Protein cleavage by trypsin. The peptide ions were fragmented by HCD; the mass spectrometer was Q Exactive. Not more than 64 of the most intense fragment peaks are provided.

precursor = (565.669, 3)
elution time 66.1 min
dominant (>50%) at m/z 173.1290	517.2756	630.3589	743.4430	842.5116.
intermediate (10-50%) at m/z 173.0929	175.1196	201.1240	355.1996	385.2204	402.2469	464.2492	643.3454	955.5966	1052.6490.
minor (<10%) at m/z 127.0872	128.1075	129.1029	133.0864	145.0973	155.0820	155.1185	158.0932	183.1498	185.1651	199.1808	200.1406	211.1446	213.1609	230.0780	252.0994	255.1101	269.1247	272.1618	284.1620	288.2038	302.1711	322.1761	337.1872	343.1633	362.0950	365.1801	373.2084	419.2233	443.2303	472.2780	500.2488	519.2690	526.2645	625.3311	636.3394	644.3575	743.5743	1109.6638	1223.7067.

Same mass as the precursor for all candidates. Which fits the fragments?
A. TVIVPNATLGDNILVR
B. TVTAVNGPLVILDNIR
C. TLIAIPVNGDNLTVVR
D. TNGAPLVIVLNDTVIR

The answer is B.

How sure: almost certain, 99%
Fragment ions: y1 = 175.12 | y2 = 288.20 | y3 = 402.25 | y4 = 517.28 | y5 = 630.36 | y6 = 743.44 | y7 = 842.51 | y8 = 955.60 | y9 = 1052.65 | y10 = 1109.66 | y11 = 1223.71 | b2 = 201.12 | b3 = 302.17 | b4 = 373.21 | b5 = 472.28 | b7 = 643.35 | y1-NH3 = 158.09 | y3-NH3 = 385.22 | y4-NH3 = 500.25 | b3-H2O = 284.16 | b4-H2O = 355.20 | b7-H2O = 625.33 | a2 = 173.13 | int GP-CO = 127.09 | int TA-CO = 145.10 | int GP = 155.08 | int TA = 173.09 | int PL-CO = 183.15 | int LV-CO = 185.17 | int PL = 211.14 | int LV = 213.16 | int DN = 230.08 | int NGP = 269.12 | int VTA = 272.16 | int LDN = 343.16